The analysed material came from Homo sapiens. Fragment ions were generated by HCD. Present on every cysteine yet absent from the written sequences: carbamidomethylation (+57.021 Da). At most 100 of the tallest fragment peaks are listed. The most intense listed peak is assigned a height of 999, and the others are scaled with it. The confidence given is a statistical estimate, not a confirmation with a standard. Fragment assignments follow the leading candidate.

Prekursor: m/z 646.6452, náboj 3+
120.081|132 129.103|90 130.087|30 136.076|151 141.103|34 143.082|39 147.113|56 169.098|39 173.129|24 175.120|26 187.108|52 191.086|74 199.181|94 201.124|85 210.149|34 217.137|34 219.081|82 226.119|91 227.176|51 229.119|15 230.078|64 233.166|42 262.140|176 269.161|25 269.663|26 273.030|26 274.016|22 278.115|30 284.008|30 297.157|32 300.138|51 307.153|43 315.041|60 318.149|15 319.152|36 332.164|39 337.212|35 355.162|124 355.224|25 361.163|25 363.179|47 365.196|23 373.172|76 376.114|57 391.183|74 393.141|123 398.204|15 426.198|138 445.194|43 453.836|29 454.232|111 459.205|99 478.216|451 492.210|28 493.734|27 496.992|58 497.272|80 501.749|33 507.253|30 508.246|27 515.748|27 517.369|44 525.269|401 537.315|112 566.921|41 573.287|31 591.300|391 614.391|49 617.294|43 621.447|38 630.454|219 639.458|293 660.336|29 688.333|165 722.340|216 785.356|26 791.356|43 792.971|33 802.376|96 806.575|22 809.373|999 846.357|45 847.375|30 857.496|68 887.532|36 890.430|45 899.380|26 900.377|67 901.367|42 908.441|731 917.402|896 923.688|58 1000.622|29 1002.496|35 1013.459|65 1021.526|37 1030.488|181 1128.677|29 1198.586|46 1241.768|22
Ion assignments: y1 +K (147.113) | y2 +D (262.140) | y3 +E (391.183) | y4 +S (478.216) | y5 +I (591.300) | y6 +M (722.340) | y7 +S (809.373) | y8 +V (908.441) | y9 +I (1021.526) | b2 +AP (169.098) | b3 +Q (297.157) | b4 +E (426.198) | b5 +V (525.269) | b6 +Y (688.333) | b7 +N (802.376) | b8 +D (917.402) | b9 +I (1030.488) | y1-H2O (129.103) | y1-NH3 (130.087) | y3-H2O (373.172) | y5-H2O (573.287) | y7-H2O (791.356) | y8-H2O (890.430) | y11-NH3++ (617.294) | b5-H2O (507.253) | b5-NH3 (508.246) | b7-NH3 (785.356) | b8-NH3 (900.377) | b9-NH3 (1013.459) | b11-H2O (1198.586) | a2 (141.103) | a3 (269.161) | a4 (398.204) | a5 (497.272) | a6 (660.336) | a9 (1002.496) | int(IS-CO) (173.129) | int(VS) (187.108) | int(SM-CO) (191.086) | int(IS) (201.124) | int(SM) (219.081) | int(PQ) (226.119) | int(EV) (229.119) | int(ND) (230.078) | int(YN) (278.115) | int(VSM-H2O) (300.138) | int(VSM) (318.149) | int(SMI) (332.164) | int(PQE) (355.162) | int(YND) (393.141) | int(ISED) (445.194) | int(PQEV) (454.232) | int(VYND) (492.210) | Y immonium (136.076)
Peptide call: APQEVYNDIVSMISEDK (very high)
Modifications: none
Molecular formula: C83H132N20O31S
Calculated mass: 1936.9088 Da
Error: +2.6 ppm
Explained intensity: 75%
Bonds covered: 15 of 16
Protein: Gastric triacylglycerol lipase (LIPF, P07098)
Taxon: Homo sapiens
Order taken from the database: A1-P2